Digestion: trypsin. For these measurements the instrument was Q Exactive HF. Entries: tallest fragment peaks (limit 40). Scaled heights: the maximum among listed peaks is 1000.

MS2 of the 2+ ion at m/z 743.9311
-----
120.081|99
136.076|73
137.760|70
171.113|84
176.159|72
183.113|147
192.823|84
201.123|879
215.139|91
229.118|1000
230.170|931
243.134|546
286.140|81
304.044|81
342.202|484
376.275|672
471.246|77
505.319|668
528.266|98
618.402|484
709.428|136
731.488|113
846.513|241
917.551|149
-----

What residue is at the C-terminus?
Lysine, symbol K.

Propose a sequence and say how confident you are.
DLLEVADILEK(tmt)
Match confidence: 0.99

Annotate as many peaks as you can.
376.275 -> y1, 505.319 -> y2, 618.402 -> y3, 731.488 -> y4, 846.513 -> y5, 917.551 -> y6, 229.118 -> b2, 342.202 -> b3, 471.246 -> b4, 201.123 -> a2, 171.113 -> internal VA, 215.139 -> internal LE-CO, 243.134 -> internal LE, 286.140 -> internal VAD, 230.170 -> intact tag

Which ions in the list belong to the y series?
y1, y2, y3, y4, y5 and y6.